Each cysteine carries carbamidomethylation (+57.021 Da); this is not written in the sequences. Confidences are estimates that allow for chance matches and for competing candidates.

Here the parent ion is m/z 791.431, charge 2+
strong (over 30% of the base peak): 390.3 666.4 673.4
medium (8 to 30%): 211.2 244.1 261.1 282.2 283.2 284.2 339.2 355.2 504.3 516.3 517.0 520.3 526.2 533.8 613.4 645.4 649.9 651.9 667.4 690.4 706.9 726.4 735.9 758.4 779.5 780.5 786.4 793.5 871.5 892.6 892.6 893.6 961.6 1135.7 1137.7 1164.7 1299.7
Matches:
- LGLYNELIYLWGK, good, 90%
PTMs: none; Formula: C78H116N16O19; Calculated monoisotopic mass: 1580.8603 Da; Explained intensity: 47%; Bonds covered: 6 of 12; Species: Saccharomyces cerevisiae
Peak assignments: 284.2 b3, 390.3 y3, 649.9 y10^2, 666.4 y5, 667.4 y5 M+1, 673.4 b6-NH3, 690.4 b6, 779.5 y6, 786.4 b7-NH3, 892.6 y7, 1135.7 y9, 1164.7 a10

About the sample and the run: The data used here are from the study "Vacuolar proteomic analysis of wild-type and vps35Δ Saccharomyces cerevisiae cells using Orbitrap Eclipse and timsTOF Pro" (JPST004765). Organism: Saccharomyces cerevisiae. Recorded for this sample: strain: BY4741; material: isolated vacuoles; genotype: vps35 deletion; time: stationary phase. Peptides were produced with trypsin as the protease. Fragment m/z values are accurate only to about 0.5.